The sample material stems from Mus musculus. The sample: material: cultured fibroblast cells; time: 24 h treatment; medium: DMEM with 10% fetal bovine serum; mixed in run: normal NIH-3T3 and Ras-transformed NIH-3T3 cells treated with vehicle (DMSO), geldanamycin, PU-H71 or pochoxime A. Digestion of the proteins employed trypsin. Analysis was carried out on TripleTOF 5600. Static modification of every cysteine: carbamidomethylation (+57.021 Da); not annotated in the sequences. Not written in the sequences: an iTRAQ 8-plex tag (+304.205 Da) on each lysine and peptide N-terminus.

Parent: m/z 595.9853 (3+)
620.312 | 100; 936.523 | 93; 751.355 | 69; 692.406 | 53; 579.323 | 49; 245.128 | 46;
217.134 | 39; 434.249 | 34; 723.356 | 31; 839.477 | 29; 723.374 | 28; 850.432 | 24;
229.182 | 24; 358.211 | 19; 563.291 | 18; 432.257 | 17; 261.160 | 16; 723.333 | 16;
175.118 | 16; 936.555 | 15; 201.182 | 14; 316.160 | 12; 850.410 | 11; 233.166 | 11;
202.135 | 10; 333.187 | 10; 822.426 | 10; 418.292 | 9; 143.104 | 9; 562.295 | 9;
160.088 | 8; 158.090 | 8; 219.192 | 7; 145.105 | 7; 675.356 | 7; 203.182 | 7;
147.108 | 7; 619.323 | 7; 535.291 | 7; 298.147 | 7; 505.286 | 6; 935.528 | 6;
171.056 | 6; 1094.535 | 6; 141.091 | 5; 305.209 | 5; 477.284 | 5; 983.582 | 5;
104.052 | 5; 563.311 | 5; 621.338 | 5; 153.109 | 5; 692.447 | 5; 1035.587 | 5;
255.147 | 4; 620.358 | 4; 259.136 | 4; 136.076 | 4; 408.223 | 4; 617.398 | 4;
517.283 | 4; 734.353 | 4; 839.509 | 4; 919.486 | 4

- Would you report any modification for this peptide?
  No, nothing to report.

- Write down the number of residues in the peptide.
  Residues: 13.

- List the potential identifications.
  EEGMVPFIFVGTR
Match probability: 99%

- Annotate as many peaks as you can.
  b3 = 620.312, y8 = 936.523, b4 = 751.355, y6 = 692.406, y5 = 579.323, internal PF = 245.128, internal PF-CO = 217.134, b1 = 434.249, a4 = 723.356, y7 = 839.477, b5 = 850.432, internal PFI = 358.211, b2 = 563.291, y4 = 432.257, internal FI = 261.160, y1 = 175.118, y3-NH3 = 316.160, y3 = 333.187, a5 = 822.426, y5-NH3 = 562.295, y1-NH3 = 158.090, a2 = 535.291, b7 = 1094.535, intact tag = 305.209, imm M = 104.052, y9 = 1035.587, y2-NH3 = 259.136, internal FIF = 408.223, y8-NH3 = 919.486